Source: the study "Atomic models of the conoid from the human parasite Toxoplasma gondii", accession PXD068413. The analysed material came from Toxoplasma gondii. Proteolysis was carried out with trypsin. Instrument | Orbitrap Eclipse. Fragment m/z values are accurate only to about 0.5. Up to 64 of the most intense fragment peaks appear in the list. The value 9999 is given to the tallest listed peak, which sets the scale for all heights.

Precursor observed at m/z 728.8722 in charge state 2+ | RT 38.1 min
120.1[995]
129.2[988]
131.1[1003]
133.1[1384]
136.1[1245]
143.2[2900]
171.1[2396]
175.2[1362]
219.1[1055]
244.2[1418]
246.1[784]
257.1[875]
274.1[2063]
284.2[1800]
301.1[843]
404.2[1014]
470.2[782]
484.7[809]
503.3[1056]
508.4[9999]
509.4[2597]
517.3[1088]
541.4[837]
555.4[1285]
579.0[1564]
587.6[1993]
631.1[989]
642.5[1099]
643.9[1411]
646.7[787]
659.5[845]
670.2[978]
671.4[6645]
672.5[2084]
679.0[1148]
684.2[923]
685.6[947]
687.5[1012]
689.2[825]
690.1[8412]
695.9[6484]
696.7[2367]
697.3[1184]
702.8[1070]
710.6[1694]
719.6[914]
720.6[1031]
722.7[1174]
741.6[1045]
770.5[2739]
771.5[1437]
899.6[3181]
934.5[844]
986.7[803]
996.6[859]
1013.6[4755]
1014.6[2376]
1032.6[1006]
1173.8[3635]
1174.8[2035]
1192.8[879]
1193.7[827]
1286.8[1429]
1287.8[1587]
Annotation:
- y1+, 175.2
- y2+, 274.1
- y4+, 508.4
- y5+, 671.4
- y6+, 770.5
- y7+, 899.6
- y8+, 1013.6
- y9+, 1173.8
- y9++, 587.6
- y10+, 1286.8
- y10++, 643.9
- b2+, 171.1
- b3+, 284.2
- b6+, 687.5
- y8-NH3+, 996.6
- b5-NH3+, 541.4
- a2+, 143.2
- imm Y, 136.1
- y4+ isotope, 509.4
- y5+ isotope, 672.5
- y6+ isotope, 771.5
- y8+ isotope, 1014.6
- y9+ isotope, 1174.8
Best match: AVLC[Carbamidomethyl]NEVYPHVR
ID confidence: 0.99
Competing matches: none
Elemental formula: C64H101N19O18S
Error: +0.4 ppm
Explained intensity: 52%
Bond coverage: 9 of 11
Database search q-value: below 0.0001
Protein: S1/P1nuclease (TGME49_240280, A0A125YMH3)
Protein positions: 259-270
Organism: Toxoplasma gondii
Residues the ladder does not order: A1-V2, P9-H10